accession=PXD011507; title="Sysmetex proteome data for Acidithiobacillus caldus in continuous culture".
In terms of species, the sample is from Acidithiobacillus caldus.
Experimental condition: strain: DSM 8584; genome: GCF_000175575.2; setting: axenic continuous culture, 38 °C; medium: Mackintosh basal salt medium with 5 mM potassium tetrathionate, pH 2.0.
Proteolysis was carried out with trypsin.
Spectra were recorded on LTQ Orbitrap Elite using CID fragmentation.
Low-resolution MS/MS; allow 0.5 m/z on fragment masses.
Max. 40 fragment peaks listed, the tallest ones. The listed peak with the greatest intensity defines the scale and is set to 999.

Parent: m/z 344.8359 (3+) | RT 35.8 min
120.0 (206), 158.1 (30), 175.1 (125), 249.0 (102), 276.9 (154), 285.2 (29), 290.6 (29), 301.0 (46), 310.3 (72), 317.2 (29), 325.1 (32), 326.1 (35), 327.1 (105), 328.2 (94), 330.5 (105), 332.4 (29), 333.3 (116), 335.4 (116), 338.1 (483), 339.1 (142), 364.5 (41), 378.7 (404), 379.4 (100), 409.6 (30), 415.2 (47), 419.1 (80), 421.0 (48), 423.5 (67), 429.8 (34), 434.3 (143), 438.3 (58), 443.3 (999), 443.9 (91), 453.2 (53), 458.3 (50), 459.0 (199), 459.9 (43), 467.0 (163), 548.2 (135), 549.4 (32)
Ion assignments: 443.3: y(6) 2+ | 338.1: y(2) | 378.7: y(5) 2+ | 120.0: imm. F | 434.3: y(6)-H2O 2+ | 175.1: y(1) | 249.0: a(2) | 453.2: y(3) | 415.2: b(3)-H2O | 429.8: b(6) 2+ | 158.1: y(1)-NH3 | 290.6: b(4) 2+
First choice: FERFDYR
Confidence: 99%
Alternative assignments: none found
Formula: C48H65N13O13
Calculated mass: 1031.4825 Da
Bond coverage: 5 of 6
From protein: Porin (BAE27_08655, A0A1E7YM41)
Position in protein: 326-332
Precursor neutral mass: 1031.486 Da